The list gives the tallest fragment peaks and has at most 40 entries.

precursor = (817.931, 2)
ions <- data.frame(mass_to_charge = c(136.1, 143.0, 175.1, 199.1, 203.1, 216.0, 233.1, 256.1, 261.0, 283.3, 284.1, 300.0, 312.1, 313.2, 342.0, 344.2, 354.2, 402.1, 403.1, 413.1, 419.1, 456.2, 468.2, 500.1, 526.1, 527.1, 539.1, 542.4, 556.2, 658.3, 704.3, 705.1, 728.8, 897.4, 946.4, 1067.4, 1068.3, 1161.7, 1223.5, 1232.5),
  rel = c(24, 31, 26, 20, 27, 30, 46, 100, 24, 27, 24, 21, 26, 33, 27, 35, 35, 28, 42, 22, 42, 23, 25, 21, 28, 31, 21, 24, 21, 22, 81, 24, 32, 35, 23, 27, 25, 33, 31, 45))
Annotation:
- y1 +R, 175.1
- y3 +PF, 419.1
- y6 +PTS, 704.3
- y8 +EI, 946.4
- y10 +SQ, 1161.7
- y11 +A, 1232.5
- b1 +(carb)-V, 143.0
- b2 +L, 256.1
- b3 +F, 403.1
- y3-NH3, 402.1
- b4-H2O, 456.2
Peptide matches:
* (carb)-VLFASQEIPTSPFR 85%
Elemental formula: C75H115N19O22
Intensity explained: 37%
Cleavages seen: 8 of 13
Precursor neutral mass: 1633.847 Da
Residues whose order the peaks leave open: S5-Q6, E7-I8, P9-S11, P12-F13

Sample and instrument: Proteins were proteolysed with trypsin. Fragmentation type: HCD. Low-resolution MS/MS; allow 0.5 m/z on fragment masses.